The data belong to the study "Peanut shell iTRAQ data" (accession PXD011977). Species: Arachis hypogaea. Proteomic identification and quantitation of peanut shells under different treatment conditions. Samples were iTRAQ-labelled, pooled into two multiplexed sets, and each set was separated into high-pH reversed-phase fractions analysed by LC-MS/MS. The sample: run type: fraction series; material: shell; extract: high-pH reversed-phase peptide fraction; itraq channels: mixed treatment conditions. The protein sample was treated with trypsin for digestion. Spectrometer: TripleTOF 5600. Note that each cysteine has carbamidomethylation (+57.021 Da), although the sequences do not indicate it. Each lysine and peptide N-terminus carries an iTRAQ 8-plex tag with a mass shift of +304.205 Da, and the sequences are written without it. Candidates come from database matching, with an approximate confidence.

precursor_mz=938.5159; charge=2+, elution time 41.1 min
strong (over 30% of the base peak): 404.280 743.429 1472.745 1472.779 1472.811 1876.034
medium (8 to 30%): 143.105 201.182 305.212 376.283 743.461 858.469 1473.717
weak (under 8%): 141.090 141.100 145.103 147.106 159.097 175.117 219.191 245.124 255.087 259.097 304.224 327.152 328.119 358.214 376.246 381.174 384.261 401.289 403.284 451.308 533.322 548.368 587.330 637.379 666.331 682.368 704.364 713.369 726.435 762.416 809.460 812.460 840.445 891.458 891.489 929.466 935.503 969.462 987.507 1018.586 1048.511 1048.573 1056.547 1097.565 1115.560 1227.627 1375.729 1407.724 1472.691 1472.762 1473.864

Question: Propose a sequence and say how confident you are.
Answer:
1) VPFIQEN(+0.98)AAAELLR - very strong, 99%

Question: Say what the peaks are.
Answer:
* 175.12 = y(1)
* 305.21 = tag ion
* 358.21 = PFI internal
* 376.28 = a(1)
* 384.26 = y(3)-NH3
* 401.29 = y(3)
* 404.28 = b(1)
* 743.43 = y(7)
* 743.46 = b(4)-H2O
* 840.45 = y(8)-H2O
* 858.47 = y(8)
* 987.51 = y(9)
* 1018.59 = b(6)
* 1097.57 = y(10)-H2O
* 1115.56 = y(10)
* 1375.73 = y(12)
* 1472.78 = y(13)
* 1876.03 = precursor

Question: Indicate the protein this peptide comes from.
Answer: phosphoribosylformylglycinamidine synthase (Ahy_A08g040231, A0A445BYL8), residues 135 to 148; it is shared, with other genes numbering 1.

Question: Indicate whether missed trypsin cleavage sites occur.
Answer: Count: 0.

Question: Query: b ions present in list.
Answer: b1 and b6.

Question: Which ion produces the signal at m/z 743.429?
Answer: m/z 743.429 is identified as y(7), representing the last 7 residues (AAAELLR), charge 1+.